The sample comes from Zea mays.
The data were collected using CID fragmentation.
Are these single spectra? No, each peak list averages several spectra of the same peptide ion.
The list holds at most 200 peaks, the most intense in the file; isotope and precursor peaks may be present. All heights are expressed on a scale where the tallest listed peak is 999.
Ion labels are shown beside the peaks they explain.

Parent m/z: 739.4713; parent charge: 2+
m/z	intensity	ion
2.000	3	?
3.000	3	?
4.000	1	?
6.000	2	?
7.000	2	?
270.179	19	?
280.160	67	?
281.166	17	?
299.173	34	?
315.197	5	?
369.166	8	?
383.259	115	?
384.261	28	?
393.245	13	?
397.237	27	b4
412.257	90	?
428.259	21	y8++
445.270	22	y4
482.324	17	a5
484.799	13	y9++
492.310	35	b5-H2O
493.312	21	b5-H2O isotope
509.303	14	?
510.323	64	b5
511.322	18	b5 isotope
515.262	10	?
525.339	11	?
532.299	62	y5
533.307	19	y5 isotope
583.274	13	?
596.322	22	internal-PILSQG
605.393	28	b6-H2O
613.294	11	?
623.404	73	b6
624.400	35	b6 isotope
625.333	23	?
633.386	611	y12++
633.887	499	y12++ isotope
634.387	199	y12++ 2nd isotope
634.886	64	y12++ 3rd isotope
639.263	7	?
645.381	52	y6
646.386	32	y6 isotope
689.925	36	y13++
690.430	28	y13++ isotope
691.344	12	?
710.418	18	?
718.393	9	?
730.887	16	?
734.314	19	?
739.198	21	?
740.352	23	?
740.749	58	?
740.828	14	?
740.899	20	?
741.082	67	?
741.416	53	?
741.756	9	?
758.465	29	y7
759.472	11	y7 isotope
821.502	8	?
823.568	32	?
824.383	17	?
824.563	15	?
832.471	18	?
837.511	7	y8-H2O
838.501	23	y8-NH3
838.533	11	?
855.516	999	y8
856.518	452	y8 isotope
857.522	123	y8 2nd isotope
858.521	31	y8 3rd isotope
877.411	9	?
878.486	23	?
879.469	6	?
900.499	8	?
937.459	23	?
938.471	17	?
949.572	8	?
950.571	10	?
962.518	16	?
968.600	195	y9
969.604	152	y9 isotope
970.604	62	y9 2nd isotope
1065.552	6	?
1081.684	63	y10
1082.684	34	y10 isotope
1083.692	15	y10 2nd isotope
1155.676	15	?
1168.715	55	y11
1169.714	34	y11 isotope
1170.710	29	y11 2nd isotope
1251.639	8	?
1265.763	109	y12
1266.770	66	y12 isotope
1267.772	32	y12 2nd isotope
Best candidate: VLPSIIPILSQGLK
Confidence: confident
Next best: none in contention
Calculated monoisotopic mass: 1476.9280 Da
Bond coverage: 10 of 13
Order taken from the database: Q11-K14